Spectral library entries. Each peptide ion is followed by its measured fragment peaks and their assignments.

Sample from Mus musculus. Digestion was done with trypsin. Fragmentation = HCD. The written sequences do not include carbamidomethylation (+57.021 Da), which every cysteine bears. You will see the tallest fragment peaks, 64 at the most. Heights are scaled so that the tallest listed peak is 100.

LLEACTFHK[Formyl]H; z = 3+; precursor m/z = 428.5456
m/z 101.07 h 17
m/z 102.05 h 17 assignment Imm-E
m/z 110.07 h 39 assignment Imm-H
m/z 120.08 h 9 assignment Imm-F
m/z 129.07 h 5
m/z 129.10 h 6
m/z 133.04 h 56 assignment Imm-C(cam)
m/z 147.11 h 5
m/z 155.08 h 27
m/z 155.09 h 8
m/z 156.08 h 52 assignment y1
m/z 157.10 h 6
m/z 169.06 h 6
m/z 171.08 h 6
m/z 173.09 h 34 assignment internal EA-CO
m/z 173.13 h 13
m/z 175.12 h 6
m/z 183.08 h 17 assignment internal EA-H2O
m/z 186.09 h 10
m/z 199.18 h 100 assignment a2
m/z 201.09 h 8 assignment internal EA
m/z 208.95 h 11
m/z 215.14 h 38 assignment internal LE-CO
m/z 226.12 h 7
m/z 227.18 h 17 assignment b2
m/z 232.08 h 7 assignment internal AC
m/z 234.09 h 5
m/z 243.13 h 33 assignment internal LE
m/z 285.14 h 5 assignment internal FH
m/z 285.16 h 9
m/z 294.16 h 43 assignment y2-H2O
m/z 312.17 h 48 assignment y2
m/z 314.17 h 5 assignment internal LEA
m/z 315.11 h 6
m/z 329.19 h 32
m/z 335.14 h 7
m/z 343.11 h 17 assignment internal EAC-H2O
m/z 349.17 h 9 assignment y5^2
m/z 353.15 h 10
m/z 359.03 h 15
m/z 361.12 h 6 assignment internal EAC
m/z 374.68 h 8
m/z 386.18 h 7 assignment internal TFH
m/z 403.21 h 6
m/z 420.18 h 6 assignment y6-H2O^2
m/z 420.68 h 9 assignment y6-NH3^2
m/z 441.22 h 16 assignment internal FHK[Formyl]
m/z 449.23 h 41 assignment y3
m/z 464.71 h 26 assignment y7^2
m/z 489.22 h 6
m/z 501.34 h 6
m/z 510.27 h 9
m/z 520.22 h 39 assignment y8-H2O^2
m/z 529.23 h 6 assignment y8^2
m/z 542.27 h 16 assignment internal TFHK[Formyl]
m/z 546.21 h 7 assignment internal CTFH
m/z 585.77 h 6 assignment y9^2
m/z 596.29 h 33 assignment y4
m/z 697.34 h 43 assignment y5
m/z 702.30 h 11
m/z 773.34 h 10
m/z 857.37 h 28 assignment y6
m/z 928.41 h 31 assignment y7
m/z 1057.45 h 8 assignment y8
Posterior probability: 0.90